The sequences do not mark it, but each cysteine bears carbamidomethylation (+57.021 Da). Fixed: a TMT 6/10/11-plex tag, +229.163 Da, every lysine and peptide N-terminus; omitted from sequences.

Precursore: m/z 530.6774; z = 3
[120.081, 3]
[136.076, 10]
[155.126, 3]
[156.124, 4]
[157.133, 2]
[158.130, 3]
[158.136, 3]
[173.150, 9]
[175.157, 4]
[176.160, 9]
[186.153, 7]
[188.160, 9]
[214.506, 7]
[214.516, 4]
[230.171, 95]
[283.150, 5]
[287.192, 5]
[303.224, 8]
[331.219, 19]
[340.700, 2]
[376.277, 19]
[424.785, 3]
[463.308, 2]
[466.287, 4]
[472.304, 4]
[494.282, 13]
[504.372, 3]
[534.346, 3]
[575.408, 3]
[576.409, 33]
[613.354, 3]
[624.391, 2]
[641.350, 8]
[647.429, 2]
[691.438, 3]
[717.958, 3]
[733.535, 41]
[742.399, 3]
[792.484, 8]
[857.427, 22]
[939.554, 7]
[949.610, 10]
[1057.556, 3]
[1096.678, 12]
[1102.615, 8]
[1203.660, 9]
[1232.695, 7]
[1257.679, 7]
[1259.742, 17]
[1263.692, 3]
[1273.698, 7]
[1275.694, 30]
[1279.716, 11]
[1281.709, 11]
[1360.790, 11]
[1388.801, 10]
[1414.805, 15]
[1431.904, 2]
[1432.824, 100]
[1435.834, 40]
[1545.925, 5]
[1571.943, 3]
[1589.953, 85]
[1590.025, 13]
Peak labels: 376.277 = y1 +K, 463.308 = y2 +S, 534.346 = y3 +A, 647.429 = y4 +L, 624.391 = y7^2 +NKE, 472.304 = b4^2, 1590.025 = p, 230.171 = cleaved tag
Likeliest peptide: LNKELASK
Certainty: high
Modifications: only the fixed ones
Monoisotopic mass: 1589.0121 Da
Mass error: -1.1 ppm
Share of listed intensity explained: 17%
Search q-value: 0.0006
Species: Homo sapiens
Residues the ladder does not order: N2-E4

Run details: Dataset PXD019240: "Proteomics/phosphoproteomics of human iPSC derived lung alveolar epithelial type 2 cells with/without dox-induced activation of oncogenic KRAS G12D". Material from Homo sapiens was analysed. Digestion protease: trypsin. Instrument | Q Exactive HF-X. Where isotope peaks gave a fragment's charge, it was converted to its singly charged m/z.